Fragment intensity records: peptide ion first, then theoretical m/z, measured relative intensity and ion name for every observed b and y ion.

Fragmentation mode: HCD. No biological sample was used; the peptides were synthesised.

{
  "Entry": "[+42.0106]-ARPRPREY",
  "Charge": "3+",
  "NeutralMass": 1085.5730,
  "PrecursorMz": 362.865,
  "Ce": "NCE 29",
  "mz": [182.081, 262.159, 270.156, 282.642, 388.736, 409.219, 453.257, 564.278],
  "h": [10, 25, 28, 6, 14, 100, 4, 37],
  "assignment": ["y1", "b4(2+)", "b2", "y4(2+)", "b6(2+)", "y6(2+)", "b7(2+)", "y4"]
}

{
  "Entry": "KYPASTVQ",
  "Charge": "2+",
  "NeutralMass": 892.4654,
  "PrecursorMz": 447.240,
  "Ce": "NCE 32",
  "mz": [147.076, 246.145, 292.166, 374.205, 389.218, 460.255, 547.287, 602.314, 648.335, 747.404],
  "h": [100, 9, 5, 3, 3, 4, 3, 6, 11, 7],
  "assignment": ["y1", "y2", "b2", "b7(2+)", "b3", "b4", "b5", "y6", "b6", "b7"]
}

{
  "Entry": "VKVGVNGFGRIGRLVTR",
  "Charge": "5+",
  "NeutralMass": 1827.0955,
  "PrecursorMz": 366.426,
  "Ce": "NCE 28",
  "mz": [175.119, 228.171, 276.167, 343.221, 351.224, 375.235, 384.261, 392.244, 407.767, 411.251, 449.265, 482.288, 488.319, 501.295, 514.328, 534.318, 616.373, 673.394, 751.439],
  "h": [5, 17, 2, 20, 2, 2, 5, 9, 4, 67, 100, 9, 4, 80, 1, 48, 1, 2, 1],
  "assignment": ["y1", "b2", "y2", "y9(3+)", "y6(2+)", "y3", "b4", "y10(3+)", "y7(2+)", "y11(3+)", "y12(3+)", "y13(3+)", "y4", "y14(3+)", "y9(2+)", "y15(3+)", "y11(2+)", "y12(2+)", "y14(2+)"]
}

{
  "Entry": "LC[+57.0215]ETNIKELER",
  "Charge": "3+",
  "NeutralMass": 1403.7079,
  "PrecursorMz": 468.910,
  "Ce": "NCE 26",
  "mz": [175.119, 274.122, 304.162, 417.246, 451.259, 501.783, 546.288, 566.304, 618.255, 646.319, 674.383, 787.467, 901.510, 1002.558],
  "h": [4, 7, 2, 4, 3, 14, 11, 51, 2, 100, 13, 4, 3, 4],
  "assignment": ["y1", "b2", "y2", "y3", "y7(2+)", "y8(2+)", "y4", "y9(2+)", "b5", "y10(2+)", "y5", "y6", "y7", "y8"]
}

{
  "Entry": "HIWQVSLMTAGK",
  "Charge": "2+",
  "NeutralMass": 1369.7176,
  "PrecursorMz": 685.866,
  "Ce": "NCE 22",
  "mz": [147.113, 204.134, 251.150, 275.171, 376.219, 437.230, 507.260, 565.288, 617.337, 664.357, 707.376, 806.444, 864.473, 934.503, 1120.582, 1233.666],
  "h": [7, 4, 81, 4, 3, 9, 4, 3, 9, 13, 14, 9, 3, 12, 100, 8],
  "assignment": ["y1", "y2", "b2", "y3", "y4", "b3", "y5", "b4", "y11(2+)", "b5", "y7", "y8", "b7", "y9", "y10", "y11"]
}

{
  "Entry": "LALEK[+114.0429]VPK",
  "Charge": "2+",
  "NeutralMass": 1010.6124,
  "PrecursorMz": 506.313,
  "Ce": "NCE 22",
  "mz": [147.113, 185.128, 244.166, 298.213, 343.234, 414.253, 427.255, 449.771, 585.372, 669.393, 714.414, 768.461, 827.499, 865.514, 898.536],
  "h": [5, 56, 40, 17, 7, 85, 12, 15, 28, 9, 47, 36, 100, 3, 33],
  "assignment": ["y1", "b2", "y2", "b3", "y3", "y6(2+)", "b4", "y7(2+)", "y4", "b5", "y5", "b6", "y6", "b7", "y7"]
}

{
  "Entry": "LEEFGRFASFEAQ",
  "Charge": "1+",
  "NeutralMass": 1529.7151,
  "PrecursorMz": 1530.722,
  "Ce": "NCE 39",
  "mz": [147.076, 218.114, 243.134, 372.177, 519.245, 732.367, 879.436, 950.473, 1012.485, 1159.553, 1184.573, 1288.596, 1313.616, 1384.653],
  "h": [11, 11, 100, 73, 13, 42, 6, 6, 9, 30, 4, 20, 32, 8],
  "assignment": ["y1", "y2", "b2", "b3", "b4", "b6", "b7", "b8", "y9", "y10", "b10", "y11", "b11", "b12"]
}

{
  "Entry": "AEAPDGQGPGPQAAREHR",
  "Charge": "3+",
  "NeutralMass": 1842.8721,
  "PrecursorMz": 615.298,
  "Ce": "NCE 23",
  "mz": [201.087, 272.124, 312.178, 559.794, 588.305, 652.334, 669.284, 680.845, 738.359, 786.885, 822.404],
  "h": [30, 23, 2, 7, 23, 3, 5, 13, 8, 100, 37],
  "assignment": ["b2", "b3", "y2", "y10(2+)", "y11(2+)", "y12(2+)", "b7", "y13(2+)", "y14(2+)", "y15(2+)", "y16(2+)"]
}

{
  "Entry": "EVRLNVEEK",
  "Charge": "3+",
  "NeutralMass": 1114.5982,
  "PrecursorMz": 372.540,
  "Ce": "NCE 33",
  "mz": [147.113, 229.118, 276.155, 385.219, 405.198, 444.251, 493.785, 504.266, 612.346, 618.309, 711.415, 840.457],
  "h": [100, 11, 64, 14, 36, 11, 4, 25, 32, 7, 11, 4],
  "assignment": ["y1", "b2", "y2", "b3", "y3", "y7(2+)", "y8(2+)", "y4", "b5", "y5", "b6", "b7"]
}